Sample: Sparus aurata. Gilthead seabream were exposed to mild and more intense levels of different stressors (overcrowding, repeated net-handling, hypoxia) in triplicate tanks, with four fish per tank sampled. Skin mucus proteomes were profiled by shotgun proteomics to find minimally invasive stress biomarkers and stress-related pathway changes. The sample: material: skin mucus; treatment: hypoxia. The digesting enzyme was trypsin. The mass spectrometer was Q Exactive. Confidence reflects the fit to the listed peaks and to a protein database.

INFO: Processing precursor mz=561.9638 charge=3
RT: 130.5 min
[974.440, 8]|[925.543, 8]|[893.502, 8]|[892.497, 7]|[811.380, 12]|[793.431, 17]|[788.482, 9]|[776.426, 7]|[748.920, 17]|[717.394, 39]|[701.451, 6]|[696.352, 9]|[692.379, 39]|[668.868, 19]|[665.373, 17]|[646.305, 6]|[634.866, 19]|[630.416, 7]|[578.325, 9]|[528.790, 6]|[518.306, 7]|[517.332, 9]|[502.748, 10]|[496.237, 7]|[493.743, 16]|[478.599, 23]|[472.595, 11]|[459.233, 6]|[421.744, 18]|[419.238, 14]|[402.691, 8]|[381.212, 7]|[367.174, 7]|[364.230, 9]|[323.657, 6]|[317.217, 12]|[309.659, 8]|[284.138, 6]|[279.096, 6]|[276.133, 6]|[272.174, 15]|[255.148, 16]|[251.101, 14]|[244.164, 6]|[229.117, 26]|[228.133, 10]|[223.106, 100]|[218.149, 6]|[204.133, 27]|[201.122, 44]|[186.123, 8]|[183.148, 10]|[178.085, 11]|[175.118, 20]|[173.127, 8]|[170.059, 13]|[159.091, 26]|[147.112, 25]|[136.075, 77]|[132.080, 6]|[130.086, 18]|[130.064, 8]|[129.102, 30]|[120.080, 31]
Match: SYPPWQHSALSLLGK
Confidence: fairly confident, 90%
Chemical formula: C79H118N20O21
Monoisotopic mass: 1682.8780 Da
Error: -5.0 ppm
Bonds covered: 10 of 14
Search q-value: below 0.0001
From protein: Leucine--tRNA ligase, cytoplasmic (LARS1, A0A671UWT6)
Observed mass: 1682.870 Da
Residues whose order the peaks leave open: S1-Y2, P4-Q6, S11-L12
Peak labels:
* 223.106 = a2
* 136.075 = Y immonium
* 717.394 = y13++
* 129.102 = y1-H2O
* 204.133 = y2
* 159.091 = W immonium
* 147.112 = y1
* 478.599 = y13+++
* 668.868 = y12++
* 130.086 = y1-NH3
* 251.101 = b2
* 317.217 = y3
* 517.332 = y5
* 788.482 = y8
* 925.543 = y9
* 186.123 = y2-H2O
* 630.416 = y6
* 646.305 = int(PPWQH)
* 701.451 = y7